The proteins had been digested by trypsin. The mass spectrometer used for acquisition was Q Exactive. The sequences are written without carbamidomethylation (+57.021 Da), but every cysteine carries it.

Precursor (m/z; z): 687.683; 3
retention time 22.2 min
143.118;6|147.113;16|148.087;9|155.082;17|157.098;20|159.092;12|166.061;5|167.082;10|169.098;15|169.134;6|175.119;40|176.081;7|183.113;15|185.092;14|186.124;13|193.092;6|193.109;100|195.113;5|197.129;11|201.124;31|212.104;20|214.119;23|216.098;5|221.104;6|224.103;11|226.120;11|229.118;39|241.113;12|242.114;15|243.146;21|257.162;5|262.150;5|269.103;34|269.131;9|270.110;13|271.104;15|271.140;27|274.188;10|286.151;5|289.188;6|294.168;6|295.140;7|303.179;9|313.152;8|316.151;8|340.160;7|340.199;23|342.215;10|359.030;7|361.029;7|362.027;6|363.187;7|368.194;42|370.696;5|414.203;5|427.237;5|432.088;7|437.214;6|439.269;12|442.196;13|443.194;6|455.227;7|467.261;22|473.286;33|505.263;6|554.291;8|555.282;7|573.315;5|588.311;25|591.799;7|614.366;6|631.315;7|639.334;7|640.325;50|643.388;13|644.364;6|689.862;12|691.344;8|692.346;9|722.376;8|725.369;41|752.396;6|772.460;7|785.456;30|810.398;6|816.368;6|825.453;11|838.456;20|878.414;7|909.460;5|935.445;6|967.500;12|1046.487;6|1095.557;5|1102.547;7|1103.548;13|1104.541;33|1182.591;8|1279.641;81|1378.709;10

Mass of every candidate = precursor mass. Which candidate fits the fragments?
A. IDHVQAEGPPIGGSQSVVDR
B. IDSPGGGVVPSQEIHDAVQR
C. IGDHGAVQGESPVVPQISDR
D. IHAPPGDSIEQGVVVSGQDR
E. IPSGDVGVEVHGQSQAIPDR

Option B. Series b and y, matched ions: 3 for A, 17 for B, 3 for C, 2 for D and 2 for E.

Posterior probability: 99%
Interpreted peaks: 175.119 -> y1 +R | 303.179 -> y2 +Q | 473.286 -> y4 +AV | 588.311 -> y5 +D | 725.369 -> y6 +H | 363.187 -> y6^2 | 838.456 -> y7 +I | 967.500 -> y8 +E | 1095.557 -> y9 +Q | 1182.591 -> y10 +S | 591.799 -> y10^2 | 1279.641 -> y11 +P | 640.325 -> y11^2 | 1378.709 -> y12 +V | 689.862 -> y12^2 | 229.118 -> b2 +ID | 316.151 -> b3 +S | 286.151 -> y2-17 | 631.315 -> y11-18^2 | 935.445 -> b19-17^2 | 201.124 -> a2 | 212.104 -> int(PGG) | 214.119 -> int(GGV) | 224.103 -> int(SPG-18) | 242.114 -> int(SPG) | 271.140 -> int(GGGV) | 295.140 -> int(PSQ-18) | 313.152 -> int(PSQ) | 368.194 -> int(PGGGV) | 414.203 -> int(DAVQ) | 437.214 -> int(IHDA) | 442.196 -> int(PSQE) | 467.261 -> int(PGGGVV) | 555.282 -> int(PSQEI)